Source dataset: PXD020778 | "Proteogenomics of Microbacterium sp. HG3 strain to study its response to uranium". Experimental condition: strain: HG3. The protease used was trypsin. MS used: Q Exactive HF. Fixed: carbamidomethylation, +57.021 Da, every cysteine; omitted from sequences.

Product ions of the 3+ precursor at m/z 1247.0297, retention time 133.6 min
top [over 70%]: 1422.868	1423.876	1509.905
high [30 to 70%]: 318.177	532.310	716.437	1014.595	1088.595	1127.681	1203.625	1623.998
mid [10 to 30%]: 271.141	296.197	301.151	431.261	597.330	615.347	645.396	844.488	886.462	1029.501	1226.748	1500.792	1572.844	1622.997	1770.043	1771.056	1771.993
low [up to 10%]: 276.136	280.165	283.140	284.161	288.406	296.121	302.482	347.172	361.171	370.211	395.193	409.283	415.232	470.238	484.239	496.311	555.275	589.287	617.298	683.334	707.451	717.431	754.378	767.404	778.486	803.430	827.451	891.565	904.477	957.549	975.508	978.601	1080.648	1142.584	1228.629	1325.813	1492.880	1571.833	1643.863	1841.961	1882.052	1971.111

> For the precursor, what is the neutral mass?
The value is 3738.067 Da, the product of (m/z − 1.00728) and 3.

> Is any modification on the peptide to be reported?
No, there is none to report.

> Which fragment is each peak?
318.177 [y3], 431.261 [y4], 532.310 [y5], 645.396 [y6], 716.437 [y7], 844.488 [y8], 1014.595 [y10], 1127.681 [y11], 1226.748 [y12], 1325.813 [y13], 1422.868 [y14], 1509.905 [y15], 1622.997 [y16], 1770.043 [y17], 415.232 [b4], 615.347 [b6], 803.430 [b8], 904.477 [b9], 975.508 [b10], 1088.595 [b11], 1203.625 [b12], 1500.792 [b15], 1571.833 [b16], 1841.961 [b20], 301.151 [y3-NH3], 1492.880 [y15-NH3], 597.330 [b6-H2O], 886.462 [b9-H2O], 271.141 [int(AAQ)], 276.136 [int(QF)], 284.161 [int(SPV)], 296.197 [int(PVV)], 347.172 [int(AQF)], 361.171 [int(STTA)], 370.211 [int(GLQA)], 409.283 [int(PVVL)], 1423.876 [y14 M+1], 1623.998 [y16 M+1], 1771.056 [y17 M+1]

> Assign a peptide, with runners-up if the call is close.
- SKAQTVSTTAIDPTVAAGAAQFLSPVVLGLQALTINGK	0.99

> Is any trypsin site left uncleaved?
Cleavage was missed after K2, for a total of 1.

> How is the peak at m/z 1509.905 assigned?
The peak at m/z 1509.905 belongs to y15, i.e. the last 15 residues (SPVVLGLQALTINGK), charge 1+.

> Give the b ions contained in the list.
b4, b6, b8, b9, b10, b11, b12, b15, b16 and b20.

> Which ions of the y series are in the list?
y3, y4, y5, y6, y7, y8, y10, y11, y12, y13, y14, y15, y16 and y17.